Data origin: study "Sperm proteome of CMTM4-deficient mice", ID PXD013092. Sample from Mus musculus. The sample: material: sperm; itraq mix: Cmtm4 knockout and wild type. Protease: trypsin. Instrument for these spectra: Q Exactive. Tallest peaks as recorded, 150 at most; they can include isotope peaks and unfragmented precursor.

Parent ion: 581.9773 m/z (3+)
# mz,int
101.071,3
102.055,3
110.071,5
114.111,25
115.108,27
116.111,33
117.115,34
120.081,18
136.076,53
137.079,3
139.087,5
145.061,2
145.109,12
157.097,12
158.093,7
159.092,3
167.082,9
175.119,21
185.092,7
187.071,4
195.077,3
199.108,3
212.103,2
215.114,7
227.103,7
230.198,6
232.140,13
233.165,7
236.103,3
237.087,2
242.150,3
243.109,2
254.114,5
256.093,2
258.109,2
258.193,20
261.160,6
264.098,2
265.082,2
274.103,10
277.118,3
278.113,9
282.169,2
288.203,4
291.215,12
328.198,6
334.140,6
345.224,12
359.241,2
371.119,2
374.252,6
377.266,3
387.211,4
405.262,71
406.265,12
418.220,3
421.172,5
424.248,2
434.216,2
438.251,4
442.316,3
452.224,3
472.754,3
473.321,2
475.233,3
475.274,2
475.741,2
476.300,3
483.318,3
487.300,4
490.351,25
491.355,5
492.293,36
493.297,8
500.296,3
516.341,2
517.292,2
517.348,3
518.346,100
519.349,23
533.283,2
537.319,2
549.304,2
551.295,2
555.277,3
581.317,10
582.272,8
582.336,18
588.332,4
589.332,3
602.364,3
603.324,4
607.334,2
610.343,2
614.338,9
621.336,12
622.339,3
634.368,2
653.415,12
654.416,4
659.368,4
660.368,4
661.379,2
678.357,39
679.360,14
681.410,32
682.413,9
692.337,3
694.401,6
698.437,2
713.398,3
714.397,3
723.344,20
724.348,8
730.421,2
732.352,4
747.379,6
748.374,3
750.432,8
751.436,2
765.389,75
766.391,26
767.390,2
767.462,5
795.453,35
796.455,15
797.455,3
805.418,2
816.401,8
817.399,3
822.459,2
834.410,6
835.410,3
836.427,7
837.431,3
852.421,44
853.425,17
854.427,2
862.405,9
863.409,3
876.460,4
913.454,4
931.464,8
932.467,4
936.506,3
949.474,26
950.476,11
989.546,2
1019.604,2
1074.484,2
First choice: [+144.1021]-LFIYNPSSGEFLGR, 99%
Modified residues: an iTRAQ 4-plex tag on the N-terminus
Chemical formula: C79[13C]3H122N19[15N]O22
Monoisotopic mass: 1742.9114 Da
Mass error: -0.7 ppm
Matched intensity: 77%
Bond coverage: 13 of 13
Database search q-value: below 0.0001
From protein: Sodium/potassium-transporting ATPase subunit beta-3 (Atp1b3, P97370)
Residues: 18-31
Observed mass: 1742.910 Da
Order taken from the database: none
Annotated peaks: 518.346 b3, 765.389 y7, 405.262 b2, 136.076 immonium Y, 852.421 y8, 678.357 y6, 492.293 y4, 795.453 b5, 117.115 tag reporter, 116.111 tag reporter, 681.410 b4, 115.108 tag reporter, 766.391 y7 iso1, 949.474 y9, 490.351 a3, 114.111 tag reporter, 519.349 b3 iso1, 175.119 y1, 258.193 b1, 120.081 immonium F, 853.425 y8 iso1, 796.455 b5 iso1, 679.360 y6 iso1, 232.140 y2, 345.224 y3, 157.097 internal PS-CO, 145.109 intact tag, 621.336 y5, 653.415 a4, 406.265 b2 iso1, 950.476 y9 iso1, 274.103 internal SGE, 682.413 b4 iso1, 167.082 internal PS-H2O, 278.113 internal YN, 931.464 y9-H2O, 493.297 y4 iso1, 158.093 y1-NH3, 233.165 internal FI-CO, 185.092 internal PS, 215.114 y2-NH3, 328.198 y3-NH3, 834.410 y8-H2O, 230.198 a1, 747.379 y7-H2O, 334.140 internal GEF, 261.160 internal FI, 491.355 a3 iso1, 767.462 a5, 421.172 internal SGEF, 603.324 y5-H2O, 932.467 y9-H2O iso1, 654.416 a4 iso1, 187.071 internal GE, 102.055 immonium E, 622.339 y5 iso1, 377.266 a2, 835.410 y8-H2O iso1, 137.079 immonium Y iso1, 277.118 internal EF, 797.455 b5 iso2, 145.061 internal SG, 767.390 y7 iso2, 256.093 internal SGE-H2O, 212.103 internal NP, 854.427 y8 iso2